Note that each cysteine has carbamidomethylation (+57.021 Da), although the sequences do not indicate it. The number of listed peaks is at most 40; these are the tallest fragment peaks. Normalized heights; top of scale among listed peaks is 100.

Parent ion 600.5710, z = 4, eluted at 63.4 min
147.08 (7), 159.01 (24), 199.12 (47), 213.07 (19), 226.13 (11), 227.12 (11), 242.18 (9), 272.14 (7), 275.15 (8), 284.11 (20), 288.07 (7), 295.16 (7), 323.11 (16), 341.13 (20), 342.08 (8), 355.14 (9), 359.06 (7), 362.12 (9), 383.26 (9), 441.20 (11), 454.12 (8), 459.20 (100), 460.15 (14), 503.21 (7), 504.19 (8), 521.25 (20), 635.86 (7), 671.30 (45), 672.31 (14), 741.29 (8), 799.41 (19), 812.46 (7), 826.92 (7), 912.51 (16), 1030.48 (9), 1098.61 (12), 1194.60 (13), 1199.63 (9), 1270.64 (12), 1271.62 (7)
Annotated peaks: 147.08: y1+ | 159.01: imm W | 199.12: a2+ | 227.12: b2+ | 275.15: y2+ | 288.07: y5++ | 362.12: y3+ | 441.20: y4-H2O+ | 459.20: y4+ | 460.15: y4+ M+1 | 635.86: y11++ | 671.30: y6+ | 672.31: y6+ M+1 | 799.41: y7+ | 826.92: y15++ | 912.51: y8+ | 1030.48: b9+ | 1098.61: y9+ | 1199.63: y10+ | 1270.64: y11+ | 1271.62: y11+ M+1
Candidate: LLN[Deamidated]NKYPDAVATWLKPDPSQK [possible]; or LLNN[Deamidated]KYPDAVATWLKPDPSQK [possible]

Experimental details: Proteolytic enzyme: trypsin. Note that fragmentation was by HCD. MS2 resolution: low (0.5 m/z tolerance).